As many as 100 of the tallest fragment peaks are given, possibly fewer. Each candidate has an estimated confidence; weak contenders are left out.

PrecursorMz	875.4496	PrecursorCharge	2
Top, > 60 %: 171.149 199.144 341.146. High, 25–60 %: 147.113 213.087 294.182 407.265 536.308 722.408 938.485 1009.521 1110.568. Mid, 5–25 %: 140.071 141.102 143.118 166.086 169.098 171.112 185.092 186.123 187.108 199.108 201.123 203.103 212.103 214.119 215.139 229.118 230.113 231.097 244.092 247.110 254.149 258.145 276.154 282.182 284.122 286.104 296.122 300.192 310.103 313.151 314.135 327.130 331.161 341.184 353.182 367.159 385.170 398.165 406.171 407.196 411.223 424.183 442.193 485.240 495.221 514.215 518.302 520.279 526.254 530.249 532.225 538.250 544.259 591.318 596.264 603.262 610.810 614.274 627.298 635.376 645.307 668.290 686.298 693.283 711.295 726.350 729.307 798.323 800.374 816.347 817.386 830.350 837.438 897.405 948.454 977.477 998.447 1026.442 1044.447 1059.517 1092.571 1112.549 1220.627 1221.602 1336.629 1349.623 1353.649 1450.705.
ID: VVTPDQTATDSVELFK, probability 99%
Formula: C77H124N18O28
Mass error: +0.8 ppm
Intensity explained: 61%
Bond coverage: 13 of 15
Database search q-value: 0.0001
Organism: Madurella mycetomatis
Observed mass: 1748.885 Da
Fragment ions: y_1 (147.113); y_2 (294.182); y_3 (407.265); y_4 (536.308); y_5 (635.376); y_6 (722.408); y_7 (837.438); y_8 (938.485); y_9 (1009.521); y_10 (1110.568); y_12 (1353.649); y_13 (1450.705); b_2 (199.144); b_3 (300.192); y_4-H2O (518.302); y_11-H2O (1220.627); y_11-NH3 (1221.602); y_11-H2O++ (610.810); y_12-NH3 (1336.629); b_3-H2O (282.182); a_2 (171.149); SV-H2O internal (169.098); PD-CO internal (185.092); SV internal (187.108); TP internal (199.108); VT internal (201.123); QT-H2O internal (212.103); PD internal (213.087); VE internal (229.118); QT internal (230.113); DQ internal (244.092); TPD-H2O internal (296.122); TPD internal (314.135); PDQ internal (341.146); TPDQ internal (442.193)
Looks chimeric with: AVTESDDAELQALMEK (2+), giving b_2 (171.112); y_2 (276.154); y_3 (407.196); y_4 (520.279); y_5 (591.318); b_6 (603.262); y_12 (1349.623)

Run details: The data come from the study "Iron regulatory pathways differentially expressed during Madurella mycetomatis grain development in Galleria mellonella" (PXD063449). Sample: Madurella mycetomatis. The protease here was trypsin. Instrument: Q Exactive; fragmentation: HCD.